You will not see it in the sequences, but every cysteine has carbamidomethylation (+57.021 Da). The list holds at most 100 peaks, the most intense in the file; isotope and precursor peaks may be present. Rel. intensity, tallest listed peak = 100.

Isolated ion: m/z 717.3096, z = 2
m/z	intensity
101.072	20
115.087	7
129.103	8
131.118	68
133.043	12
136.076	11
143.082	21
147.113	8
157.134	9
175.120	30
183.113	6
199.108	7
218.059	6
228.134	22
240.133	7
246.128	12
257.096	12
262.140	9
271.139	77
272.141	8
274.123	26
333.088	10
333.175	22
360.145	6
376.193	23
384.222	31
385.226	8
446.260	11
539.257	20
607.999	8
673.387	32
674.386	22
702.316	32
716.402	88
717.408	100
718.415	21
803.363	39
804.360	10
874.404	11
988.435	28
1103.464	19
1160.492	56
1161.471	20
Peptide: LCGDNATYYSNR, confident
Modifications: only the fixed ones | Monoisotopic mass: 1432.6041 Da | Precursor error: +0.4 ppm | Backbone bonds with an ion: 9 of 11 | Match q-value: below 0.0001 | Order taken from the database: L1-C2, S10-N11
Peak labels: 133.043 Imm-C(cam) | 136.076 Imm-Y | 175.120 y1 | 218.059 int(CG) | 246.128 a2 | 274.123 b2 | 333.088 int(CGD) | 376.193 y3 | 539.257 y4 | 702.316 y5 | 803.363 y6 | 804.360 y6 M+1 | 874.404 y7 | 988.435 y8 | 1103.464 y9 | 1160.492 y10

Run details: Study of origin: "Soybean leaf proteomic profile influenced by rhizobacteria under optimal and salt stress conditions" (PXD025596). The sample under study is from Glycine max. The protein sample was treated with trypsin for digestion. Spectra from Q Exactive HF.